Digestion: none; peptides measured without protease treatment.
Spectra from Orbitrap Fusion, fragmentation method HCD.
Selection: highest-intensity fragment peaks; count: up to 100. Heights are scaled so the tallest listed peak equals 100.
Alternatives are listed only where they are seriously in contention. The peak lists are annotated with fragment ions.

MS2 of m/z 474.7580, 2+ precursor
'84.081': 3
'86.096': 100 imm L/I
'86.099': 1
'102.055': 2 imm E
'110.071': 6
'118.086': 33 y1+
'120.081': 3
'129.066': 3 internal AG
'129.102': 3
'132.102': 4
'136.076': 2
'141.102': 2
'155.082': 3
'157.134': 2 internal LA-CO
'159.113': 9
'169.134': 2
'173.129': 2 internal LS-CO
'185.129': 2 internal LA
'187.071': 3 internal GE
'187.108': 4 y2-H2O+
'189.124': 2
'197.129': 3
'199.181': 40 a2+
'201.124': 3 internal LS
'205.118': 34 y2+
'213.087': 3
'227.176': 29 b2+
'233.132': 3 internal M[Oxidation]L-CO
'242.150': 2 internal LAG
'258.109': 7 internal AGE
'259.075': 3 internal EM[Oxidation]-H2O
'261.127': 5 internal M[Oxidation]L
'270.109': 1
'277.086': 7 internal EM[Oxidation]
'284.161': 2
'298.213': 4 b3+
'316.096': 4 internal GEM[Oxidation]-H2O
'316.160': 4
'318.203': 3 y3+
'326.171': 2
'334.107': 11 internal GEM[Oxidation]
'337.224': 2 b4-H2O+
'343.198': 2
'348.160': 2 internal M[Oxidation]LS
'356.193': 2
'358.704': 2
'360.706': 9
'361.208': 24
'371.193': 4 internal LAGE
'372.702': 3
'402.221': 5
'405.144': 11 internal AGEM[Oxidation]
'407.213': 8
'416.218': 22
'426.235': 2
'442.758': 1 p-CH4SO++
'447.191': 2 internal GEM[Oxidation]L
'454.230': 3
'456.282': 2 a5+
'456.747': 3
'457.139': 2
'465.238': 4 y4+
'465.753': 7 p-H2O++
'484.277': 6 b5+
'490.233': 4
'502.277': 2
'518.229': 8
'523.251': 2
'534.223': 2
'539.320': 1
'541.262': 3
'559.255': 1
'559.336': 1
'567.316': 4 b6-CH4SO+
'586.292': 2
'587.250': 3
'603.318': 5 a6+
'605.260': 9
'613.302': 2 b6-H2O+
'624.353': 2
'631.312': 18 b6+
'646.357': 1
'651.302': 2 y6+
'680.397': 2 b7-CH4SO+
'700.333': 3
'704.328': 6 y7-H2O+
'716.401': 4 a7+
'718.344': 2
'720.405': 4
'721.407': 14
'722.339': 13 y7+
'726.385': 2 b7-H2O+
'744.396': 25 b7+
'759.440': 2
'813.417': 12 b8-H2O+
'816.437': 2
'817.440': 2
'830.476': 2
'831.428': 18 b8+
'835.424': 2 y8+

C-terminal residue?
V, that is, valine.

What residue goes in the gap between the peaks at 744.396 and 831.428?
The two peaks differ by 87.032; this matches serine (S), residue mass 87.032.

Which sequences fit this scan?
ILAGEM[Oxidation]LSV
Confidence: 99%
Lower-ranked matches: none

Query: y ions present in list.
y1, y2, y3, y4, y6, y7 and y8.

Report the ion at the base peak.
The peak at m/z 86.096 is assigned to imm L/I, which represents the immonium ion of leucine or isoleucine.

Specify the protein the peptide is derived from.
T-complex protein 1 subunit gamma (CCT3, P49368), residues 100 to 108.